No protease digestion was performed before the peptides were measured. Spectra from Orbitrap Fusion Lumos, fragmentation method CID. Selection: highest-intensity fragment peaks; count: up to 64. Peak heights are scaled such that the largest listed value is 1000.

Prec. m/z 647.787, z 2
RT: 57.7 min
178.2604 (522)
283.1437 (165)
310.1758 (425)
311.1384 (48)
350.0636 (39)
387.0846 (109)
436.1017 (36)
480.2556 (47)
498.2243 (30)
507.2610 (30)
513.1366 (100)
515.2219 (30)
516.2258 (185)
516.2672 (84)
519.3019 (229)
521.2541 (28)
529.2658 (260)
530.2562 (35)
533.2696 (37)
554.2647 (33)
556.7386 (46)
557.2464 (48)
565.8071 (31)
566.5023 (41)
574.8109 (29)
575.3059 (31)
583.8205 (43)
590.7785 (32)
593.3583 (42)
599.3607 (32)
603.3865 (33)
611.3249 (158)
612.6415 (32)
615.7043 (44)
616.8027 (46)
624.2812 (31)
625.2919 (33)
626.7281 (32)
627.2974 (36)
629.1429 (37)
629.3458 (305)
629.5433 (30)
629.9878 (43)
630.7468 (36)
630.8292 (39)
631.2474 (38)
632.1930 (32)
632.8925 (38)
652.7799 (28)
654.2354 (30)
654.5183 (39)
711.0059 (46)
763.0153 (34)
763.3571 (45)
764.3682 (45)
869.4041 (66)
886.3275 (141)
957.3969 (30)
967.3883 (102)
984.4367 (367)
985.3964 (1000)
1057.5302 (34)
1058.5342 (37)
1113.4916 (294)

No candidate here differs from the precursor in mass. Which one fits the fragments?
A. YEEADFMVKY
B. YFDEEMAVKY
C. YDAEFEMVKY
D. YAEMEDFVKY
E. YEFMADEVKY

B.

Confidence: secure, 99%
Peaks accounted for: 283.1437 a2+, 310.1758 y2+, 311.1384 b2+, 557.2464 b9++, 611.3249 y5+, 869.4041 y7+, 886.3275 b7+, 957.3969 a8+, 967.3883 b8-H2O+, 984.4367 y8+, 985.3964 b8+, 1113.4916 b9+